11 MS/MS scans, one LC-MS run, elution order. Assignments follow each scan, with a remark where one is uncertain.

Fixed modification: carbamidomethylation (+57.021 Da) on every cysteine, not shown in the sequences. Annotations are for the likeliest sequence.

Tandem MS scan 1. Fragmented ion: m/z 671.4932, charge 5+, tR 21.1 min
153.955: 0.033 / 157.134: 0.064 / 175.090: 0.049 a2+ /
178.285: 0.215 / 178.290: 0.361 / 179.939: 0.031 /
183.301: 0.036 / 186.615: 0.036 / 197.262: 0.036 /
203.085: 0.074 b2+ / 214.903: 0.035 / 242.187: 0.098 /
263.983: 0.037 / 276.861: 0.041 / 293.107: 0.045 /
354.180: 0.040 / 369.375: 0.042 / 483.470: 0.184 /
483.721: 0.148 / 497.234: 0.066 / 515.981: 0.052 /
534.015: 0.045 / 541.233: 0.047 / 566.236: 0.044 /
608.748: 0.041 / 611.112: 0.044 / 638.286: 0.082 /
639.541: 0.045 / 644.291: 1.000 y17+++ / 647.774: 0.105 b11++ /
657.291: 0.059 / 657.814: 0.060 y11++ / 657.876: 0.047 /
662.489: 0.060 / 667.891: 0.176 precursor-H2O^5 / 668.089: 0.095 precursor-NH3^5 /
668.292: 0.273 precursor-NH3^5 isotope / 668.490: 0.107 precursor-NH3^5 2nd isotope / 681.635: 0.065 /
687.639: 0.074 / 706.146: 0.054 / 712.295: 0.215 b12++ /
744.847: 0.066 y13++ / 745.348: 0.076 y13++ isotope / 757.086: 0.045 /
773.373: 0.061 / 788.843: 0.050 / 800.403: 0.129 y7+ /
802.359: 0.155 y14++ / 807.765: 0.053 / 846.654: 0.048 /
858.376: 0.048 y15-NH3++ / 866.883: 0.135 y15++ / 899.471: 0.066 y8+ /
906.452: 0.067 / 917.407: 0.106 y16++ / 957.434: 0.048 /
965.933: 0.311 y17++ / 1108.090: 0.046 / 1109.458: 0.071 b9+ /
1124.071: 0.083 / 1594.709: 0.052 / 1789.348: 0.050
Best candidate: MAEENKW(kyn)TDNAEPTEDSSDYHVTTSQHAR
Estimated confidence: 35%
Observed mass: 3352.430 Da

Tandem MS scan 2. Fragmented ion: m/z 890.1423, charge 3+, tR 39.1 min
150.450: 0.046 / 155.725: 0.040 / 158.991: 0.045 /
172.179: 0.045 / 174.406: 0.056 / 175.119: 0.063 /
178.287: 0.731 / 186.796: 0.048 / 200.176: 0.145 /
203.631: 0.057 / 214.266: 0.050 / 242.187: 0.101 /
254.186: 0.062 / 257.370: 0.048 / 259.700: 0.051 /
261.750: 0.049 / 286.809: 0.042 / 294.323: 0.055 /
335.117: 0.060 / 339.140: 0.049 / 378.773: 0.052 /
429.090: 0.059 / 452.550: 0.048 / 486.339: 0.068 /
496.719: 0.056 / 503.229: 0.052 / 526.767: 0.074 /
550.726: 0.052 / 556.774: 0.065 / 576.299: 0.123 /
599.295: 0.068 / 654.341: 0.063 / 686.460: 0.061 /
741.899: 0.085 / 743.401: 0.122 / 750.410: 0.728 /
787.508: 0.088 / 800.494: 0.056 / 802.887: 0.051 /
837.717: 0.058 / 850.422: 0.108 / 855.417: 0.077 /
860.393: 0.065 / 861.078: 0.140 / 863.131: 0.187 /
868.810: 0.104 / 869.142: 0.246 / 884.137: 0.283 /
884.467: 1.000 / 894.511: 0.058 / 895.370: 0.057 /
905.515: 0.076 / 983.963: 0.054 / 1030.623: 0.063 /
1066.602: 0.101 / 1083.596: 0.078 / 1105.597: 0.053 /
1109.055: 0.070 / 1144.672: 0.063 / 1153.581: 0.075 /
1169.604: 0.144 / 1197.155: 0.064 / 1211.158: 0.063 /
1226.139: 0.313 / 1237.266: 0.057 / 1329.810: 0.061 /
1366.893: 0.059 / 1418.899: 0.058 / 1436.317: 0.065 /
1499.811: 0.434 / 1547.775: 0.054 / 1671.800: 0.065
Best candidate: no peptide assigned
Observed mass: 2667.405 Da

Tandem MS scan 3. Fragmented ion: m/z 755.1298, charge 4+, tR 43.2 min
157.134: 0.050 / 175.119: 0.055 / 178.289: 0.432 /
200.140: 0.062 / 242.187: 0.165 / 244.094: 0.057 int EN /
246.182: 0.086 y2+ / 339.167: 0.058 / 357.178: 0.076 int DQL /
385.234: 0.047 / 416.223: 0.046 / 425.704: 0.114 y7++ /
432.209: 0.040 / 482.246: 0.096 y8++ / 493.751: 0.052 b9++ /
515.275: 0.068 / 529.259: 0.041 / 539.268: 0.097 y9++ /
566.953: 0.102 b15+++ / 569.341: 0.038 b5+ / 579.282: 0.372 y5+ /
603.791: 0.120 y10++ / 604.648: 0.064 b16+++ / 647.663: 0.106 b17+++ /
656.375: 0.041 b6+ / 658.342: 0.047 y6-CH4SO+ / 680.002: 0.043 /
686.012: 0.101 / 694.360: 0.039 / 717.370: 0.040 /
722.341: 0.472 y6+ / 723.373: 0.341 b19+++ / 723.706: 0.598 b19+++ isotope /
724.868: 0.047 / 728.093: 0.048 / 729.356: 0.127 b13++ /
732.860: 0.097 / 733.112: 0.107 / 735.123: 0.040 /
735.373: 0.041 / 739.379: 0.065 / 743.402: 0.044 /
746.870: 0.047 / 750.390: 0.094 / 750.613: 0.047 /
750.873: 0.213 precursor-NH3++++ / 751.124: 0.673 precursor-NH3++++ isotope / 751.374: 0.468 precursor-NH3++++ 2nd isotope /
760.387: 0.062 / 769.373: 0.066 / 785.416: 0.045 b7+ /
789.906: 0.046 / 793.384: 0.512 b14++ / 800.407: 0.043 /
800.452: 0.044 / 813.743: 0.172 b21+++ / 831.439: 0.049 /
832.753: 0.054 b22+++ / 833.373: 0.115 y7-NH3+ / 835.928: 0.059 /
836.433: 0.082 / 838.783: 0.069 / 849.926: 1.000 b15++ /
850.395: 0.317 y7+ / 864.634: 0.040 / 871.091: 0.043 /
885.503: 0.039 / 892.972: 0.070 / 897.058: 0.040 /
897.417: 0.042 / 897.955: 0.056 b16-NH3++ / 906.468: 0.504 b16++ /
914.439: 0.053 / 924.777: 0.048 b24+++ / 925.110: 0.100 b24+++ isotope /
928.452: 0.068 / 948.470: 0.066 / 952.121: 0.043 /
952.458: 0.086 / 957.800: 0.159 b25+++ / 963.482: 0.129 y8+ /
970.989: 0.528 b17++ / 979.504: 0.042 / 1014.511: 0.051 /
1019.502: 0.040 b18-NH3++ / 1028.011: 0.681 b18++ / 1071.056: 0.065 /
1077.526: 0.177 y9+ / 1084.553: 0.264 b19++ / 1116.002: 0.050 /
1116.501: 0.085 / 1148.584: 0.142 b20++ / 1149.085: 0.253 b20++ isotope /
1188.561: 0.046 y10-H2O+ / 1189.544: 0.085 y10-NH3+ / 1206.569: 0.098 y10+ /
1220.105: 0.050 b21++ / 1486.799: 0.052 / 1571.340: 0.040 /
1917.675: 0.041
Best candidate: RAVIESENSAERDQLLENLQE(me)GM(ox)EVK
Estimated confidence: 90%
Formula: C124H209N37O48S; Precursor mass error: +4.3 ppm; Explained intensity: 74%; Observed mass: 3016.490 Da; Stretches of unproven order: R1-E5, N8-S9, A10-D13, M23-E24

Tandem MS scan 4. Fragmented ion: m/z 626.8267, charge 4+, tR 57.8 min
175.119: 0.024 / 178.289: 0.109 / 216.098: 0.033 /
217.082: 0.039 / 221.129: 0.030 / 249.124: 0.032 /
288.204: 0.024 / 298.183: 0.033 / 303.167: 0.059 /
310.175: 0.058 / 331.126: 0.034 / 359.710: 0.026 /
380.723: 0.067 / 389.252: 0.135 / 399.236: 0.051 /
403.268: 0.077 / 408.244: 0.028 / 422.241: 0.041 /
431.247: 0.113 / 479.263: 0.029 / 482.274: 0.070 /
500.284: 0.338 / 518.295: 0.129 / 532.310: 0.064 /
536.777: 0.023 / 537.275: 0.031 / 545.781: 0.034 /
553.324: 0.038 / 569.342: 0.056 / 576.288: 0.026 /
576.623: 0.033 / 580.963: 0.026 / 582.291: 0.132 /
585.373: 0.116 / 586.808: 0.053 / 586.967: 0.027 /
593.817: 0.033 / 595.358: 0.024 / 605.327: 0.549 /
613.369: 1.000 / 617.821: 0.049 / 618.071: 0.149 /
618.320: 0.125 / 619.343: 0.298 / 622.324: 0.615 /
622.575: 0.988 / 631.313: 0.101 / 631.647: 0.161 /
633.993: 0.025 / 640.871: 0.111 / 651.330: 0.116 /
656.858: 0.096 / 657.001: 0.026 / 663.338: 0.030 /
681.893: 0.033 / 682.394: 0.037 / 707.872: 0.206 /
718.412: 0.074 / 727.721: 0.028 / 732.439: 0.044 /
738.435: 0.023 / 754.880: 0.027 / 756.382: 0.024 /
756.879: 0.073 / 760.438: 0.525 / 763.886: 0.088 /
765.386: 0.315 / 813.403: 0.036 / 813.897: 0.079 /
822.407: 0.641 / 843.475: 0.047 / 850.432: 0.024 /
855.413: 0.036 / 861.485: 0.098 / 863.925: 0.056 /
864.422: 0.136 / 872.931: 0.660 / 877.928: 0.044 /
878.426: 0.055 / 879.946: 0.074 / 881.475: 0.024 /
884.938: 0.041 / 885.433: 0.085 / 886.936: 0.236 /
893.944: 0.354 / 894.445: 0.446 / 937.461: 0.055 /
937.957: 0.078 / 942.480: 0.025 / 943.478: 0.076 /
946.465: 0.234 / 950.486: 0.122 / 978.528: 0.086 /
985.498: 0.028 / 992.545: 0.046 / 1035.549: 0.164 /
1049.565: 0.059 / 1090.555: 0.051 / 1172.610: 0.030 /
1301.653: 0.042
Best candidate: no peptide assigned
Observed mass: 2503.278 Da

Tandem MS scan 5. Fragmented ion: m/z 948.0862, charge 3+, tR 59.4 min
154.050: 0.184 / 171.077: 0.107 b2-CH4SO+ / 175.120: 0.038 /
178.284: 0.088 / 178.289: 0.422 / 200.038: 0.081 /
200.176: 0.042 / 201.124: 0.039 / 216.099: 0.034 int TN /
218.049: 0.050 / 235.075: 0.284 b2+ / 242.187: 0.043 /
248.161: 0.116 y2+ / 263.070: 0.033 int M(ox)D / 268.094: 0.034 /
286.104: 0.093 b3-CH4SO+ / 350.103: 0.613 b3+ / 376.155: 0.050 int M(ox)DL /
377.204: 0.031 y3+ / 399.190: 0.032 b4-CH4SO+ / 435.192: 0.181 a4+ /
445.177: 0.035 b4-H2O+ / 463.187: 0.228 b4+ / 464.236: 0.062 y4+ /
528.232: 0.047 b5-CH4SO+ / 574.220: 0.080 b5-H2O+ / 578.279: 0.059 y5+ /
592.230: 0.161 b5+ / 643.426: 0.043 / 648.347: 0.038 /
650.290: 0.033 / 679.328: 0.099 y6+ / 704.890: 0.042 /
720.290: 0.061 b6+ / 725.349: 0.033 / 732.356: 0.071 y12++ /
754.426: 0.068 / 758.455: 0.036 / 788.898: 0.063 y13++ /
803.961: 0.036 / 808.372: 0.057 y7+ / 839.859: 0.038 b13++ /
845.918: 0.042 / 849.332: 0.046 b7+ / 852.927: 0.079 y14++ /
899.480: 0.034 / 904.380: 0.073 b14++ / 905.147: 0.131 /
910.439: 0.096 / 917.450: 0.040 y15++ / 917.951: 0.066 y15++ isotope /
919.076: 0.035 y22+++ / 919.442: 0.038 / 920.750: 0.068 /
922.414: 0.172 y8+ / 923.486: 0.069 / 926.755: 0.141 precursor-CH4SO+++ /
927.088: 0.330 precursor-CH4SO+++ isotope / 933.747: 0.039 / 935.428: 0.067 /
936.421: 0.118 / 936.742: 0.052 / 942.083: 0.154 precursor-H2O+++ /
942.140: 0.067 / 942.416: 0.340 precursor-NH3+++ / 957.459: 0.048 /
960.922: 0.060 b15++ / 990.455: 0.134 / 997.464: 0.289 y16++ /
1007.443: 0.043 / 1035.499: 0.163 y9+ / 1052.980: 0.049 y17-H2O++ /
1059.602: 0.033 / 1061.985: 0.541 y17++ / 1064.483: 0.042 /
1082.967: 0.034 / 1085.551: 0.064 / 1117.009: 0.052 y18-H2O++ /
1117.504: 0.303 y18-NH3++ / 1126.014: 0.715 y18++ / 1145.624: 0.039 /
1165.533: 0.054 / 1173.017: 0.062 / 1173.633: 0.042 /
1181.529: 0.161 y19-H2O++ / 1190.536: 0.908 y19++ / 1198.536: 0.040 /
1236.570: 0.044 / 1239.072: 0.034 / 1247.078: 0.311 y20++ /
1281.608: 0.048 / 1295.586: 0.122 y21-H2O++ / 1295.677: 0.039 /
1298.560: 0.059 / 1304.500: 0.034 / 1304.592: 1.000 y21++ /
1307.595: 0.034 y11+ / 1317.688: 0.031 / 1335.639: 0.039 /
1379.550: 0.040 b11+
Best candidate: SM(ox)DLEQECEQLRE(me)ELNETNSETK
Estimated confidence: 60%
Not ruled out: SM(ox)DLEQECEQLREE(me)LNETNSETK - 20%; SM(ox)DLEQECEQLR(me)EELNETNSETK - 5%
The peaks do not settle the modification site.
Observed mass: 2841.237 Da

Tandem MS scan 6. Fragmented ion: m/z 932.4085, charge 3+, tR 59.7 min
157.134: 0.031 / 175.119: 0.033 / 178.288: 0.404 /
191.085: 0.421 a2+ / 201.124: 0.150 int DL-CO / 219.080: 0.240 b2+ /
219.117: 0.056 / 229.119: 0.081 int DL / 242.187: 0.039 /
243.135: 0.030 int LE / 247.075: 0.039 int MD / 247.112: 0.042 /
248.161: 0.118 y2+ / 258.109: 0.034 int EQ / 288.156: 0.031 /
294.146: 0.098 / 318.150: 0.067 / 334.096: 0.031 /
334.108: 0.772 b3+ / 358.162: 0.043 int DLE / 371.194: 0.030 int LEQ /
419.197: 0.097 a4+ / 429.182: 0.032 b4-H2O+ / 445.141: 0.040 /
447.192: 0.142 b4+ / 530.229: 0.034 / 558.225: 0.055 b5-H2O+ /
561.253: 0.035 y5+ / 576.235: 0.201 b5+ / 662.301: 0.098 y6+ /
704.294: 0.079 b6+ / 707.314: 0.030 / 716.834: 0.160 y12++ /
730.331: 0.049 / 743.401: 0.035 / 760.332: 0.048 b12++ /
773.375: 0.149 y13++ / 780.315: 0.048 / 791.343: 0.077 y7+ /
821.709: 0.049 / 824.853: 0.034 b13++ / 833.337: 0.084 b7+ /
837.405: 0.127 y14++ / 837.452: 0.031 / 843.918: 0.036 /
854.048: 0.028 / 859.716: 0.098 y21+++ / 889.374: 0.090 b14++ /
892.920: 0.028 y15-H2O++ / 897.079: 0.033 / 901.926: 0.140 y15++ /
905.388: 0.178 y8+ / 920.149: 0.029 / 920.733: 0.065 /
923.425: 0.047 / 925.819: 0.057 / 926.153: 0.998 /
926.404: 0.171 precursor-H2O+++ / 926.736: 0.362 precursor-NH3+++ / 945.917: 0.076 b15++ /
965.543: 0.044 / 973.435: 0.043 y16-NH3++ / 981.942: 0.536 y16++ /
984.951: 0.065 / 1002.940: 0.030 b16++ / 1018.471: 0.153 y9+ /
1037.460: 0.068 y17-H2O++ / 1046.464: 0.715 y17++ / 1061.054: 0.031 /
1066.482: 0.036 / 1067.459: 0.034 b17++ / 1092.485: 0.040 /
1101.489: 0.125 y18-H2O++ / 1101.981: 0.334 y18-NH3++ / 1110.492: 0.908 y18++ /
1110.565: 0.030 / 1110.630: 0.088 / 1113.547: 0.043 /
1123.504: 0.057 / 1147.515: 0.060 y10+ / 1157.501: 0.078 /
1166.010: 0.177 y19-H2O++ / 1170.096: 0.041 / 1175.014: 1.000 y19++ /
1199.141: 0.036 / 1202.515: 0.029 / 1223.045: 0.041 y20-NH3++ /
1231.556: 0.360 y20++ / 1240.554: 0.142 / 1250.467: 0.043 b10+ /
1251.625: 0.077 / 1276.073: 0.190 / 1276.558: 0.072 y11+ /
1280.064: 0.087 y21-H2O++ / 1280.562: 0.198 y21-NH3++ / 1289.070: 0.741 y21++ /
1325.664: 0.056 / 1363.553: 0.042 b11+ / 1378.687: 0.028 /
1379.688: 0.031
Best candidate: SMDLEQECEQLREELNETN(-nh3)SETK
Estimated confidence: 70%
Observed mass: 2794.204 Da

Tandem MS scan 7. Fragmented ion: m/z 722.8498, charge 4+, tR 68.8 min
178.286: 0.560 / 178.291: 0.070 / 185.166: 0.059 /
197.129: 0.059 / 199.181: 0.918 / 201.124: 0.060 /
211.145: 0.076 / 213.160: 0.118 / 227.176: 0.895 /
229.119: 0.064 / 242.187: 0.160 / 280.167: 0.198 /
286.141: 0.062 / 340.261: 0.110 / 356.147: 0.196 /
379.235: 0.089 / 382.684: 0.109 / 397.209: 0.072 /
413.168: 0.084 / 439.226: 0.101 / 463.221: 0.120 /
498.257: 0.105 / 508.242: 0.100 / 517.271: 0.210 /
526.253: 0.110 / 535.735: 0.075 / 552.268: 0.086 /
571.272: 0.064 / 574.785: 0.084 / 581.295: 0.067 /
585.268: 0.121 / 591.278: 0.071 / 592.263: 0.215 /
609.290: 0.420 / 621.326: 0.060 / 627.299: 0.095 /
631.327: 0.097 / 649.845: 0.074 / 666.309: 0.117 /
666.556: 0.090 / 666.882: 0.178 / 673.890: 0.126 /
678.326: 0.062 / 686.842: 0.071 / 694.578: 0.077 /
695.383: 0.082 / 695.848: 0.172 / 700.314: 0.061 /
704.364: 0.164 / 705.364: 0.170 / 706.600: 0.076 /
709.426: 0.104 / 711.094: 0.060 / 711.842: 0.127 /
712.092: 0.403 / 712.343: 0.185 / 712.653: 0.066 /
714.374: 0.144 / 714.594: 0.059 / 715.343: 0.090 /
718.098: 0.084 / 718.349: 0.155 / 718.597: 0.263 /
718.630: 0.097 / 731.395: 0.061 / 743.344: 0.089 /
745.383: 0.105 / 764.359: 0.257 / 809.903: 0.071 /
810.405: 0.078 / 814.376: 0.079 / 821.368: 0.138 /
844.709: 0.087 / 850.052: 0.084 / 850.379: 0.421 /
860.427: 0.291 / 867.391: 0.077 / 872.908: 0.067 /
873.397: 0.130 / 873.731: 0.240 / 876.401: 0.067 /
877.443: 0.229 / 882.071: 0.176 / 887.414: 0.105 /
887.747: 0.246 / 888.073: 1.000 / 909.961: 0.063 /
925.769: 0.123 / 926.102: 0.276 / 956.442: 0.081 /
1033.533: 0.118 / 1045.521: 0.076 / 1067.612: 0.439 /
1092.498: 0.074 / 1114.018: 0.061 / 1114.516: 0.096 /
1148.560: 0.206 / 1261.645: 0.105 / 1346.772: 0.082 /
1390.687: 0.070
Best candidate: no reliable match
Observed mass: 2887.370 Da

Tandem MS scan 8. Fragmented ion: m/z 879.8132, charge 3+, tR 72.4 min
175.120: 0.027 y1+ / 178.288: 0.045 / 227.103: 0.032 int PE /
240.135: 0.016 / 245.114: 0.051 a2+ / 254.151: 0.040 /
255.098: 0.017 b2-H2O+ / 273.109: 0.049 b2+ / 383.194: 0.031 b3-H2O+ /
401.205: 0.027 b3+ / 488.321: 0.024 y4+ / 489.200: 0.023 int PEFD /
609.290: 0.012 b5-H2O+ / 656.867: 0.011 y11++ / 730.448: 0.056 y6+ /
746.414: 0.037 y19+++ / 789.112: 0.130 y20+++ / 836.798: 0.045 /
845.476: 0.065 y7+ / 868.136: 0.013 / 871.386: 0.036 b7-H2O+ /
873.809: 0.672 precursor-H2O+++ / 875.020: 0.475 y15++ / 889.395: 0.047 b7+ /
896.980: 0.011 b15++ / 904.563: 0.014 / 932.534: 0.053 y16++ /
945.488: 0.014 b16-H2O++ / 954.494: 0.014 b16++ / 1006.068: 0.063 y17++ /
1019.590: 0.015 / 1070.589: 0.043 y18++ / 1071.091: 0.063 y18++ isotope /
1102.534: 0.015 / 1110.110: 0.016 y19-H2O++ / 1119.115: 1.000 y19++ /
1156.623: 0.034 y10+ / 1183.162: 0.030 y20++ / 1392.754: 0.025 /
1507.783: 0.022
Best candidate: E(me)EKPEFDPILLRPVDDLELTVR
Estimated confidence: 45%
Not ruled out: EE(me)KPEFDPILLRPVDDLELTVR - 45%
The peaks do not settle the modification site.
Observed mass: 2636.418 Da

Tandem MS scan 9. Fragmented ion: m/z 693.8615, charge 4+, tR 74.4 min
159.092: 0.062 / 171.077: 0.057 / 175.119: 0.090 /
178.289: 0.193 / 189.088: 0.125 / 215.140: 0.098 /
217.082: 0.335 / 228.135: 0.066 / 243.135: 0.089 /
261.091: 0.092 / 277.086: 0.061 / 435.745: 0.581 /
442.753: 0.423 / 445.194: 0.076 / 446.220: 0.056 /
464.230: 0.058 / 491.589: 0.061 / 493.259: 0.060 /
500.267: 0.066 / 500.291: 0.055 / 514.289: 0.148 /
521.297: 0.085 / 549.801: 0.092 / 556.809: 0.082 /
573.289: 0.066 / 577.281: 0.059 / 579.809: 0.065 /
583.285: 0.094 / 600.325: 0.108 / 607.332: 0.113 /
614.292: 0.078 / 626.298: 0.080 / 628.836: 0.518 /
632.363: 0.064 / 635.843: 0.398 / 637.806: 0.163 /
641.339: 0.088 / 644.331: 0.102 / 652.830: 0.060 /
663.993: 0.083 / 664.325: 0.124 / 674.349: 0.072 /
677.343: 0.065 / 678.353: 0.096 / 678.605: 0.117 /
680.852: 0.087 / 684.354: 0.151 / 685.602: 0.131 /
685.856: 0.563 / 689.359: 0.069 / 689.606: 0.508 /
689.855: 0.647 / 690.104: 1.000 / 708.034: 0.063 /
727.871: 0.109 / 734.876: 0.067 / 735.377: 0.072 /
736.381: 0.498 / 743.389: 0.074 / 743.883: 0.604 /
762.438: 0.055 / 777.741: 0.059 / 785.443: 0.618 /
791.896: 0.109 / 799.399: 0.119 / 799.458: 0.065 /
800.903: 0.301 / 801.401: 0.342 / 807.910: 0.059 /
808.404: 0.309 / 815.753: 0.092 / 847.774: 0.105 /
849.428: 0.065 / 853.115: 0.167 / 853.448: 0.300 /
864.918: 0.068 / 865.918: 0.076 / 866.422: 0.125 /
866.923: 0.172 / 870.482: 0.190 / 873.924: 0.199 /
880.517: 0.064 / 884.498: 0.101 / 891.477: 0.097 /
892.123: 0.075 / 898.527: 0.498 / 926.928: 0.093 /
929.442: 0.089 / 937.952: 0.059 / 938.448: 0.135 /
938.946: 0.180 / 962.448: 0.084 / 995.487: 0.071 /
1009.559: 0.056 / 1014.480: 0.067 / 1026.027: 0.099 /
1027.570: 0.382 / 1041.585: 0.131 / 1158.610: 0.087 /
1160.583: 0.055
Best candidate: unknown
Observed mass: 2771.417 Da

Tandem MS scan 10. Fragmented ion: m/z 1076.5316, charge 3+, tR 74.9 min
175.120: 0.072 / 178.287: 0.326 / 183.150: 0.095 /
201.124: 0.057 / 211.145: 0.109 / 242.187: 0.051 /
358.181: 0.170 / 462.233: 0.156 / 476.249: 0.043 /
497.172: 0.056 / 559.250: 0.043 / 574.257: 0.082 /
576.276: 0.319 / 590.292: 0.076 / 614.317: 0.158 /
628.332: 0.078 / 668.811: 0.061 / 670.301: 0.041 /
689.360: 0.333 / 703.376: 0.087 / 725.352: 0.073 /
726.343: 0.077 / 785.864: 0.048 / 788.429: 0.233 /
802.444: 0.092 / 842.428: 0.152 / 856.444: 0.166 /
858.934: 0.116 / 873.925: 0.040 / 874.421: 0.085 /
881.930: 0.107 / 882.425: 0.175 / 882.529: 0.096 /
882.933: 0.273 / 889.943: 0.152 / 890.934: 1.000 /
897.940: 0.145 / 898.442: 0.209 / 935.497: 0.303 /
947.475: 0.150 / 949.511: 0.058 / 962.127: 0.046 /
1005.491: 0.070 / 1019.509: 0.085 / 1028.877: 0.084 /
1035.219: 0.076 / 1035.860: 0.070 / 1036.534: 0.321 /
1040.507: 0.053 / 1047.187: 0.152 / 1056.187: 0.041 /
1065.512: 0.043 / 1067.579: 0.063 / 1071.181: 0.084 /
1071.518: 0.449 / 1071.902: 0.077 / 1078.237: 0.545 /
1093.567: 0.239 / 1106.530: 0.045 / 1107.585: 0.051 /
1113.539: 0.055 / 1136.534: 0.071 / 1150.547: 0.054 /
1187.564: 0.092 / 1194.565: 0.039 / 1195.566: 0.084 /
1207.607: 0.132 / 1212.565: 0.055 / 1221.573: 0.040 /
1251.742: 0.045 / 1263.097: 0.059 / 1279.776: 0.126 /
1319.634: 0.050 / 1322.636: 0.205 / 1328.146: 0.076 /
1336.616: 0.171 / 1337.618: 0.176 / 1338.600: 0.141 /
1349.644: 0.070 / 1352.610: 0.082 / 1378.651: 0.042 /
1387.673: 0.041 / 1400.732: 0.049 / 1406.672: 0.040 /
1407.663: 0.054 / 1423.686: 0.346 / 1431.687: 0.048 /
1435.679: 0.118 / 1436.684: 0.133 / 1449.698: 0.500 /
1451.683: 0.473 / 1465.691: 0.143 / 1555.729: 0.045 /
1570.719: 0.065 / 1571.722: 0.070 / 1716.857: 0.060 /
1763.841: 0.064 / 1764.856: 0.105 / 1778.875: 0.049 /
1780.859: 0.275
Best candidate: unidentified
Observed mass: 3226.573 Da

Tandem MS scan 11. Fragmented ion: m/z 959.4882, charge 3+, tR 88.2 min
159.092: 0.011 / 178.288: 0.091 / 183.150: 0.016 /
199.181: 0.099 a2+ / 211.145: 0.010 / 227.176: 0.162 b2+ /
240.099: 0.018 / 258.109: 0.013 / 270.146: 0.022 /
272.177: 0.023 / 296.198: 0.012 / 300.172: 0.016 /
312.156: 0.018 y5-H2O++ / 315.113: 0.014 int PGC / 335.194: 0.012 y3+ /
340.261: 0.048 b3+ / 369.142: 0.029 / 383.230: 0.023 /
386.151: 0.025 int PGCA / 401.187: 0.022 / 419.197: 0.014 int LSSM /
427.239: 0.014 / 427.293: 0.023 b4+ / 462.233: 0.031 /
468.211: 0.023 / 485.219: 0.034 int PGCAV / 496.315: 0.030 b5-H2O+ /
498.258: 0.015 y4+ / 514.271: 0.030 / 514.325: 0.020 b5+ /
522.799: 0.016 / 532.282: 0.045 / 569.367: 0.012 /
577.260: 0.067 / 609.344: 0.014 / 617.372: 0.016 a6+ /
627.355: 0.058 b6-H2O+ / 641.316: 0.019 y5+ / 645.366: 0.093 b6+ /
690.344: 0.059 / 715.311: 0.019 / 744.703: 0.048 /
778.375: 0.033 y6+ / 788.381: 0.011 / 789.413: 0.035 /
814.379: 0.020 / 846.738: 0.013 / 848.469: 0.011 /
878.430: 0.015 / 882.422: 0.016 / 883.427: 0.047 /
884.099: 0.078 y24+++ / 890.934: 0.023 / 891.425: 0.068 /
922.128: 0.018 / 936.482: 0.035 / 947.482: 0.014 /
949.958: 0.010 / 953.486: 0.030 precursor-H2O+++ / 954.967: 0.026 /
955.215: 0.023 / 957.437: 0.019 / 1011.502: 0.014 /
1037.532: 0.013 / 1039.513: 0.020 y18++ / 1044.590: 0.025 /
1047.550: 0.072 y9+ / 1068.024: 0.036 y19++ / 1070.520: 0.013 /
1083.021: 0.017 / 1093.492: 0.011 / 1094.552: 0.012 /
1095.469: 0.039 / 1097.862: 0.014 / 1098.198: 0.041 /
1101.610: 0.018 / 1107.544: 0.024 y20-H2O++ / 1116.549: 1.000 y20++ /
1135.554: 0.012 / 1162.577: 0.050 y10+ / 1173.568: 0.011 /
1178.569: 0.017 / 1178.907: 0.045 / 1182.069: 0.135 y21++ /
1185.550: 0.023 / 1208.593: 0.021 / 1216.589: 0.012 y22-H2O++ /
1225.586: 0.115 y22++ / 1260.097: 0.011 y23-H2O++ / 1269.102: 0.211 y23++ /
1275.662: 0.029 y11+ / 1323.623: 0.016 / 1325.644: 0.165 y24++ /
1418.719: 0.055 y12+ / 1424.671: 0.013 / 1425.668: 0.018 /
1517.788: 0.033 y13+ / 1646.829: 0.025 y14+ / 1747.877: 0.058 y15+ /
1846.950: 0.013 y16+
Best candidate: ILLSSMPGCAVTEVE(me)IDGVLHE(me)YSTK
Estimated confidence: 90%
Formula: C126H206N30O42S2; Precursor mass error: +2.8 ppm; Explained intensity: 66%; Observed mass: 2875.443 Da; Stretches of unproven order: C9-A10, G18-L20, S24-K26

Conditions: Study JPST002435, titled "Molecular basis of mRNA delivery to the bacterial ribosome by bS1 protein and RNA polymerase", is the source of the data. Sample species: Escherichia coli. Conditions of this sample: fraction: peptide SEC fraction 7. Digestion enzyme: trypsin. Fragmentation by HCD; spectra measured on Orbitrap Fusion Lumos.